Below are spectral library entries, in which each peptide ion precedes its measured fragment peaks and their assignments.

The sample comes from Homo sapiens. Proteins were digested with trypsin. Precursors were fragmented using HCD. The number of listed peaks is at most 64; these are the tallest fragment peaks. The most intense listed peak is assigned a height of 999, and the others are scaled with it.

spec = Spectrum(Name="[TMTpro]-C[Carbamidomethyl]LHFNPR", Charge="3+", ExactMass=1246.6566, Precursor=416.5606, ions=[(110.071, 999, "immonium H"), (112.087, 32, "immonium R-17"), (114.055, 17), (115.052, 32), (115.087, 30), (116.017, 68), (116.071, 11), (120.081, 80, "immonium F"), (136.076, 28), (140.082, 33), (144.079, 25), (145.075, 12), (158.092, 41, "y1-17"), (161.105, 14), (166.061, 20), (175.119, 167, "y1"), (212.139, 23), (223.155, 20, "int LH-28"), (227.755, 12), (230.150, 12), (234.124, 14, "int FN-28"), (246.127, 12), (251.151, 29, "int LH"), (251.206, 11), (255.145, 212, "y2-17"), (257.139, 32, "int HF-28"), (262.118, 29, "int FN"), (272.172, 174, "y2"), (285.134, 40, "int HF"), (304.109, 18), (305.215, 61, "whole tag"), (322.241, 56), (323.226, 16), (335.134, 20), (335.674, 101, "y5^2+"), (344.201, 130), (352.161, 18), (358.199, 64, "b3^2+"), (369.188, 84, "y3-17"), (374.237, 65), (381.167, 40), (386.214, 112, "y3"), (399.178, 31, "int HFN"), (418.299, 12), (431.733, 12, "b4^2+"), (437.252, 82, "a1"), (451.320, 14), (465.247, 418, "b1"), (472.230, 13), (487.322, 36), (488.755, 19, "b5^2+"), (527.257, 12), (533.282, 541, "y4"), (543.767, 18), (544.267, 19), (550.335, 107, "a2"), (578.331, 219, "b2"), (614.362, 18), (653.313, 21, "y5-17"), (670.340, 267, "y5"), (687.394, 11, "a3"), (715.390, 18, "b3"), (783.424, 121, "y6"), (943.455, 44)])
Certainty: 99%

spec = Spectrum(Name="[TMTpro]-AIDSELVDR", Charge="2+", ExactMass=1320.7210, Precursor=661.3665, ions=[(158.092, 128, "y1-17"), (175.119, 999, "y1"), (196.824, 52), (226.119, 75), (227.749, 99), (230.171, 86), (273.120, 119, "y2-17"), (276.561, 45), (290.146, 94, "y2"), (305.217, 155, "whole tag"), (342.124, 43), (348.257, 66, "a1"), (366.428, 46), (374.188, 48), (376.253, 90, "b1"), (388.288, 85), (389.214, 86, "y3"), (489.336, 103, "b2"), (502.299, 254, "y4"), (548.302, 150), (550.348, 65), (557.383, 52), (562.643, 52), (604.362, 292, "b3"), (644.310, 60), (718.370, 825, "y6"), (820.435, 353, "b5"), (833.397, 86, "y7"), (933.525, 170, "b6"), (1064.166, 52), (1092.564, 106), (1143.569, 57), (1144.581, 74), (1146.583, 81), (1147.589, 151), (1149.584, 95), (1159.592, 104), (1160.587, 294), (1161.590, 419), (1164.601, 448), (1165.603, 698), (1166.606, 882)])
Certainty: 99%

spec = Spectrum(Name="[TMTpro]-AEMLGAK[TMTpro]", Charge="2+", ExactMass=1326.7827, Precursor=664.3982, ions=[(110.071, 92), (136.076, 46), (158.092, 34), (175.119, 83), (179.170, 60), (227.751, 42), (230.171, 236), (232.178, 119), (233.181, 252), (288.202, 53), (290.184, 34), (305.215, 354, "whole tag"), (348.258, 123, "a1"), (376.253, 302, "b1"), (388.289, 112), (390.305, 61), (404.284, 36), (418.300, 94), (420.244, 296), (451.321, 558, "y1"), (477.301, 71, "a2"), (505.295, 447, "b2"), (505.336, 45, "y2-17"), (522.360, 37, "y2"), (533.329, 254), (547.340, 47), (561.368, 33, "y3-18"), (562.357, 72, "y3-17"), (579.380, 319, "y3"), (582.361, 47), (608.341, 99, "a3"), (636.332, 514, "b3"), (648.397, 35), (653.399, 41), (655.889, 37, "p-17^2+"), (675.398, 63), (692.464, 238, "y4"), (721.426, 93, "a4"), (746.437, 61), (749.420, 468, "b4"), (766.449, 73), (823.504, 185, "y5"), (849.482, 58, "a6"), (877.477, 380, "b6"), (895.488, 123), (910.498, 54), (934.491, 33), (935.483, 41), (952.548, 147, "y6"), (1023.584, 160), (1095.619, 112), (1098.628, 63), (1137.630, 33), (1148.655, 62), (1149.642, 132), (1153.654, 33), (1154.661, 47), (1155.652, 77), (1165.670, 280), (1166.661, 874), (1167.659, 999), (1170.668, 285), (1171.668, 288), (1172.673, 350)])
Certainty: 99%